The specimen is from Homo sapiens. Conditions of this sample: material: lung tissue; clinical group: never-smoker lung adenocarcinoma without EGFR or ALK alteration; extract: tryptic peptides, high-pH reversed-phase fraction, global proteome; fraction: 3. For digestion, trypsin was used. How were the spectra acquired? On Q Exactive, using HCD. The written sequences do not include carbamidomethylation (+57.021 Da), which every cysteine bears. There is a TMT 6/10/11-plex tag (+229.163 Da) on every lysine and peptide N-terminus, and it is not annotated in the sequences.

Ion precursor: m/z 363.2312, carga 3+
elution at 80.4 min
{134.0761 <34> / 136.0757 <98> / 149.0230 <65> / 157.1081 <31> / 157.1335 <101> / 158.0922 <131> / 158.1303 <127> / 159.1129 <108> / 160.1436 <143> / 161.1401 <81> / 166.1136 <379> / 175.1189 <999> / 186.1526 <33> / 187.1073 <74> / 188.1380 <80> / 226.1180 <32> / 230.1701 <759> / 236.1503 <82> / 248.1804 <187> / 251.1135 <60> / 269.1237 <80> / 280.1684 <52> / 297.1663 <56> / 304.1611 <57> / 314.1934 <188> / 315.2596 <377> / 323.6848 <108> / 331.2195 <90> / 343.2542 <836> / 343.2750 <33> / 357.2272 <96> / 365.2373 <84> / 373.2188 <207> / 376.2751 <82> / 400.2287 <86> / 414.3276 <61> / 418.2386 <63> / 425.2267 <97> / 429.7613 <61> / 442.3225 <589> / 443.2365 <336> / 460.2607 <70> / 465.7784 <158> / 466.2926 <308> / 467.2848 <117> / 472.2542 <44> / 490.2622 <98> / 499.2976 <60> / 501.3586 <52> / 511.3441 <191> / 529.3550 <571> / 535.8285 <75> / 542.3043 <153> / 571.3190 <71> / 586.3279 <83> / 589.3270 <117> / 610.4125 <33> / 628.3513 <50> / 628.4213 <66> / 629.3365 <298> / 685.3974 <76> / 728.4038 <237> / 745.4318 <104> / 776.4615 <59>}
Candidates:
- IVSVERR | very high
Modifications: only the fixed ones | Intensity explained: 71% | Cleavages seen: 6 of 6 | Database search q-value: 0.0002 | Organism: Homo sapiens | Order not shown by the fragments: none
Peak identities: [(157.1081, "y1-H2O+"), (158.0922, "y1-NH3+"), (159.1129, "VS-CO internal"), (166.1136, "y2++"), (175.1189, "y1+"), (187.1073, "VS internal"), (230.1701, "intact tag"), (280.1684, "y4++"), (314.1934, "y2-NH3+"), (315.2596, "a1+"), (323.6848, "y5++"), (331.2195, "y2+"), (343.2542, "b1+"), (357.2272, "parent-H2O+++"), (373.2188, "y6++"), (414.3276, "a2+"), (442.3225, "b2+"), (443.2365, "y3-NH3+"), (460.2607, "y3+"), (472.2542, "SVER internal"), (501.3586, "a3+"), (511.3441, "b3-H2O+"), (529.3550, "b3+"), (542.3043, "y4-NH3+"), (610.4125, "b4-H2O+"), (628.3513, "y5-H2O+"), (628.4213, "b4+"), (629.3365, "y5-NH3+"), (728.4038, "y6-NH3+"), (745.4318, "y6+")]